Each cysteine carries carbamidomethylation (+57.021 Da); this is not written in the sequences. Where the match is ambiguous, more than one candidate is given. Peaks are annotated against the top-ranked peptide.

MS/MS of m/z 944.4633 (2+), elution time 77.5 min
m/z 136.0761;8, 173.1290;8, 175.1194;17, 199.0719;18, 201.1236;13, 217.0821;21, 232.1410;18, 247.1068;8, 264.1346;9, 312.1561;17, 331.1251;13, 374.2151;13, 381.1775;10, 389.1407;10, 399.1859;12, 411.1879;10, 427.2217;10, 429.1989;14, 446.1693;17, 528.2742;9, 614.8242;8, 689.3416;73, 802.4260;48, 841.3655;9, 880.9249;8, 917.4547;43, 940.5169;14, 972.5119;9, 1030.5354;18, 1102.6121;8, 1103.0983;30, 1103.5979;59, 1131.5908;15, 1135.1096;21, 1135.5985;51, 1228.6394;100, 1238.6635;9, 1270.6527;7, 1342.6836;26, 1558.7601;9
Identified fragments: SI-CO internal (173.1290); y1 (175.1194); b2-H2O (199.0719); SI internal (201.1236); b2 (217.0821); y2 (232.1410); b3-H2O (312.1561); SEN internal (331.1251); b4-H2O (399.1859); PTLD internal (427.2217); y11^2 (614.8242); y6 (689.3416); y7 (802.4260); b8-NH3 (841.3655); y8 (917.4547); y9 (1030.5354); y10 (1131.5908); y11 (1228.6394); y12 (1342.6836); y14 (1558.7601)
Ranking:
* ESISENPTLDLPCSIGR - 0.99
Modified residues: only the fixed ones | Calculated mass: 1886.9044 Da | Precursor error: +4.1 ppm | Bond coverage: 11 of 16 | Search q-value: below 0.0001 | From protein: Metal-response element-binding transcription factor 2 (MTF2, Q9Y483) | Stretches of unproven order: E1-S2, S4-E5, P12-I15

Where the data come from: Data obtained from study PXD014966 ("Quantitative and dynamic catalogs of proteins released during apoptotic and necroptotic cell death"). The material is from Homo sapiens. The enzyme used for digestion was trypsin. Fragmentation method: HCD.